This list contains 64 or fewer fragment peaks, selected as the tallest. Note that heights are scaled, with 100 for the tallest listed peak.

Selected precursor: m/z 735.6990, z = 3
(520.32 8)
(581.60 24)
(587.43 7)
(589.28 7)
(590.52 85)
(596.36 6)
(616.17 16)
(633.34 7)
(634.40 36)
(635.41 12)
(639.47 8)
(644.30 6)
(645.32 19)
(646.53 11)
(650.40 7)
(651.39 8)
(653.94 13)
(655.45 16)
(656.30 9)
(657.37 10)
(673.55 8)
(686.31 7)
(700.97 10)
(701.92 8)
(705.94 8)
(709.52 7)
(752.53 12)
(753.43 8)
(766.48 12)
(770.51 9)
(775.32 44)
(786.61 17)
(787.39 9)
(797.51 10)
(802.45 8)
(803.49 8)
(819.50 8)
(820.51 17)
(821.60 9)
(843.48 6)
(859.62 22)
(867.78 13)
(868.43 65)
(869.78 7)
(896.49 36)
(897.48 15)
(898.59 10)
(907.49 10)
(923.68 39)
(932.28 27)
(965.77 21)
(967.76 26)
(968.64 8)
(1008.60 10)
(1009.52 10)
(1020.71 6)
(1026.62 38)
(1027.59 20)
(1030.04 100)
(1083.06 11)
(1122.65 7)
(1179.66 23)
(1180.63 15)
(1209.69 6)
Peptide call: GTLAQWLKQPGEYVNKDEE (0.99)
Monoisotopic mass: 2204.0750 Da; Precursor mass error: +0.1 ppm; Bonds covered: 9 of 18; From protein: Probable dihydrolipoyllysine-residue succinyltransferase component of 2-oxoglutarate dehydrogenase complex, mitochondrial (kgd2, O94681); Position in protein: 57-75; Taxon: Schizosaccharomyces pombe; Precursor neutral mass: 2204.075 Da; Order taken from the database: G1-L3, Q5-W6, K8-Q9, P10-E12, Y13-V14, D17-E19
Marked peaks:
y10^2: 590.52
y13^2: 775.32
b9: 1026.62
y7: 896.49
y5: 634.40
y15^2: 932.28
y16^2: 967.76
y10: 1179.66
b9+i: 1027.59
b14^2: 786.61
b12^2: 655.45
y7+i: 897.48
y5+i: 635.41
b7-H2O: 752.53
b16^2: 907.49
b9-H2O or y8-NH3: 1008.60
b6: 657.37
b7: 770.51
y4: 520.32
y12-H2O^2: 709.52
b18-H2O^2: 1020.71
b15^2: 843.48

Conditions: Taxon: Schizosaccharomyces pombe OY26. Experimental condition: strain: oy26; material: whole cell lysate; extract: in-gel digest with GluC. Peptides were generated by digestion with Glu-C. How were the spectra acquired? On LTQ Orbitrap Elite, using CID. Fragments were measured at unit resolution, so match them within 0.5 m/z.